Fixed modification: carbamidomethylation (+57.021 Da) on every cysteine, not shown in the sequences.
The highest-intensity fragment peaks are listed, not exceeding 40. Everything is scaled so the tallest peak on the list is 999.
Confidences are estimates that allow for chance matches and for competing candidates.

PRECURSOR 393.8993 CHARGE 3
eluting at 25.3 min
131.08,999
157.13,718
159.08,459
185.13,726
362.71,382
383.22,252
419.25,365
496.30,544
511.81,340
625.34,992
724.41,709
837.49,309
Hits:
1. SALALVELAHR	99%
Calculated mass: 1178.6772 Da
Intensity explained: 95%
Bonds covered: 6 of 10
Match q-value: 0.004
Precursor neutral mass: 1178.676 Da
Order not shown by the fragments: S1-A2, L3-A4, A9-R11
Peak annotations:
a2: 131.08
AL-CO internal: 157.13
b2: 159.08
AL internal: 185.13
y6++: 362.71
y3: 383.22
y7++: 419.25
y4: 496.30
y5: 625.34
y6: 724.41
y7: 837.49

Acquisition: Sample conditions: material: biological traces on historical clothing; extract: SDS-PAGE single band, trypsin digest. Digestion: trypsin. Recorded on Orbitrap Astral.